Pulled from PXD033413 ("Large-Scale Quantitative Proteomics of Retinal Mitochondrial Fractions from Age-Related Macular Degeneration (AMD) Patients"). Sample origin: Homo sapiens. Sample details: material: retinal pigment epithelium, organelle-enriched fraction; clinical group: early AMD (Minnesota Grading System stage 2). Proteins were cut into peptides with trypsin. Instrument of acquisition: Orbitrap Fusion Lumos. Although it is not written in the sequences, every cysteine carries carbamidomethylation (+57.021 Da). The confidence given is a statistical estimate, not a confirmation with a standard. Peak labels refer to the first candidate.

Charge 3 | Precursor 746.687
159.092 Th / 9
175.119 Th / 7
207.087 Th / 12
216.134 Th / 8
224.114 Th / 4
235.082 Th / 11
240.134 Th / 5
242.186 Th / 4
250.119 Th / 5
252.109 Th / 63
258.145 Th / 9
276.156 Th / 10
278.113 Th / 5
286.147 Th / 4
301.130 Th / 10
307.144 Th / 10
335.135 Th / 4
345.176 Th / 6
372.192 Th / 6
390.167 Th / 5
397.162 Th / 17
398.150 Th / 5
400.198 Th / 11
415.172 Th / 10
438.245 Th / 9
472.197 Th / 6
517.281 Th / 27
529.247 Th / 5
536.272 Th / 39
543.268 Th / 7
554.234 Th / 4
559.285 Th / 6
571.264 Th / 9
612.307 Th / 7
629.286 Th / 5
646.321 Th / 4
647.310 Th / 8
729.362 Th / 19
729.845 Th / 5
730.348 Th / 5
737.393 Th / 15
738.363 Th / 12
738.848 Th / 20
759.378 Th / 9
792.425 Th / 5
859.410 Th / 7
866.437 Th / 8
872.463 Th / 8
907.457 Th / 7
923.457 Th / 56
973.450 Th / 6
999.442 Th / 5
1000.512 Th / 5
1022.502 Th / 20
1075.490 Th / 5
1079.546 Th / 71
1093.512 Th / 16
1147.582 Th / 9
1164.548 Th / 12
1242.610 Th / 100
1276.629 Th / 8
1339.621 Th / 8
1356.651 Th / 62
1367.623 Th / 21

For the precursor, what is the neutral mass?
2237.039 Da, found by subtracting 1.00728 from the m/z and multiplying the difference by 3.

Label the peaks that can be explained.
y2 276.156 | y4 536.272 | y6 792.425 | y7 907.457 | y9 1093.512 | y10 1164.548 | b2 242.186 | b5 559.285 | b7 859.410 | b8 973.450 | y2-H2O 258.145 | y5-H2O 646.321 | y5-NH3 647.310 | y9-H2O 1075.490 | b9-NH3^2 529.247 | Imm-W 159.092

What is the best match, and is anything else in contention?
KLGEMWNNTAADDKQPYEK
Probability: 99%
Further peaks fit a co-eluting peptide: HNYGVGESFTVQR (2+), giving y1 175.119 | b2 252.109 | b3 415.172 | b5 571.264 | y6 737.393 | y7 866.437 | y8 923.457 | y10 1079.546 | y11 1242.610 | y12 1356.651